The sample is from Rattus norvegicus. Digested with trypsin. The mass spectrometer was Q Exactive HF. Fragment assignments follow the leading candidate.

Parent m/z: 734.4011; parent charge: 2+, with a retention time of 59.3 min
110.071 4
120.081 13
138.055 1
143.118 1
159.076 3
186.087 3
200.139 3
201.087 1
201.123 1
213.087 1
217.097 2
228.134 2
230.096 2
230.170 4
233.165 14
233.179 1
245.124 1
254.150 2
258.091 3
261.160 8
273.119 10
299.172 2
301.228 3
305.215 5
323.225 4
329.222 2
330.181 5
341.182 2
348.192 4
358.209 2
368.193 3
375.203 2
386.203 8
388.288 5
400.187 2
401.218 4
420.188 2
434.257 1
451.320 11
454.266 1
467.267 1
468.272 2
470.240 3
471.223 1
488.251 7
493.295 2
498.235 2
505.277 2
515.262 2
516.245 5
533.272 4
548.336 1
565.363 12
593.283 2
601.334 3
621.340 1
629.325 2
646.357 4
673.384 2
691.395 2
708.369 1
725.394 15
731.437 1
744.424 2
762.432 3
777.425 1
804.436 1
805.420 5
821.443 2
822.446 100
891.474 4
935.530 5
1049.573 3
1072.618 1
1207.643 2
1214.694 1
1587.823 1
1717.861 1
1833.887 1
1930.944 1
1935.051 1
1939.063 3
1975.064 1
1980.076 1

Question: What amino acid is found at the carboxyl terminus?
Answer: It is lysine (K).

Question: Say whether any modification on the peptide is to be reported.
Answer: Yes: carbamidomethylation on C8 and a TMTpro tag on K10.

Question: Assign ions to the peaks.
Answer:
ion	m/z
y1	451.320
y2	565.363
y3	725.394
y4	822.446
y5	935.530
y5²⁺	468.272
y6	1049.573
y8	1207.643
b2	261.160
b3	348.192
b5	533.272
b6	646.357
y2-NH3	548.336
y3-NH3	708.369
y4-H2O	804.436
y4-NH3	805.420
b3-H2O	330.181
b4-H2O	401.218
b5-H2O	515.262
b5-NH3	516.245
b6-NH3	629.325
a2	233.165
a5	505.277
internal SA	159.076
internal AN	186.087
internal NL-CO	200.139
internal IS	201.123
internal NL	228.134
internal PC[Carbamidomethyl]-CO	230.096
internal PC[Carbamidomethyl]	258.091
internal SAN	273.119
internal ANL	299.172
internal ISAN	386.203
immonium F	120.081
cleaved tag	305.215

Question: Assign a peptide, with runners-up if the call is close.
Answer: FISANLPC[Carbamidomethyl]NK[TMTpro]
Match confidence: near certain
Alternatives: none in contention